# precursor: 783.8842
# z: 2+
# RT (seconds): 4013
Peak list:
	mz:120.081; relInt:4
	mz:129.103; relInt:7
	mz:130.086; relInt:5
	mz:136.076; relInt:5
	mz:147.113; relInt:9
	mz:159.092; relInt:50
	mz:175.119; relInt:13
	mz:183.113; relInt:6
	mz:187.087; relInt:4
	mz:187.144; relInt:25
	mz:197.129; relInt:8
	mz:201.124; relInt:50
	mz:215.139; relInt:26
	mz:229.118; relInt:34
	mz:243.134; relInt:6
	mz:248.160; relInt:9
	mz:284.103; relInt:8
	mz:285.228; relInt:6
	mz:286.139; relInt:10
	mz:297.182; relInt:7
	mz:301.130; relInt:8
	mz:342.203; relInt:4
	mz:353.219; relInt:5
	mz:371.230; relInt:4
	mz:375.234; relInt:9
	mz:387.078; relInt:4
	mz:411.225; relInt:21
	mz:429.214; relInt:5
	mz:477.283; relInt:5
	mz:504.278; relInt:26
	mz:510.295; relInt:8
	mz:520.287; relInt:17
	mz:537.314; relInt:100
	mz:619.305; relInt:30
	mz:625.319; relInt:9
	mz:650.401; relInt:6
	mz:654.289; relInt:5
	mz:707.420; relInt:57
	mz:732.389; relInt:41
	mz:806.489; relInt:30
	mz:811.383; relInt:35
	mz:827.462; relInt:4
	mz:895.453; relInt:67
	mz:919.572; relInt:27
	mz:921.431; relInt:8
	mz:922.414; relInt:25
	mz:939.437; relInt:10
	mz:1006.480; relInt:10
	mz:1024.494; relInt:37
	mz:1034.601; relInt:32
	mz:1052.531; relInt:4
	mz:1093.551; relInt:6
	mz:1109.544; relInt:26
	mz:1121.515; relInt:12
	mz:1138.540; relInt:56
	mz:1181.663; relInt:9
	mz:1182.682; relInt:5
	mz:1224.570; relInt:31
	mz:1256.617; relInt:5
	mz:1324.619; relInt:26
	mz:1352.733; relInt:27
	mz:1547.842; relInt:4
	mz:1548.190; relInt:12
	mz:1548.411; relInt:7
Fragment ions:
* 175.119 = y1 +R
* 375.234 = y3 +SL
* 504.278 = y4 +E
* 619.305 = y5 +D
* 732.389 = y6 +I
* 895.453 = y7 +Y
* 1024.494 = y8 +E
* 1138.540 = y9 +N
* 1324.619 = y10 +W
* 243.134 = b2 +EL
* 429.214 = b3 +W
* 1006.480 = y8-H2O
* 1121.515 = y9-NH3
* 654.289 = b5-H2O
* 215.139 = a2
* 136.076 = imm Y
* 159.092 = imm W
Call: ELWNEYIDESLR (90%)
Precursor error: +11.3 ppm; Share of listed intensity explained: 36%

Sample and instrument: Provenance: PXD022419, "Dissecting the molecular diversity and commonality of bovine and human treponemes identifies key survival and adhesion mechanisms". Experimental condition: organism: Treponema phagedenis; material: cell pellet. Peptides were produced with trypsin as the protease. Measured on Q Exactive.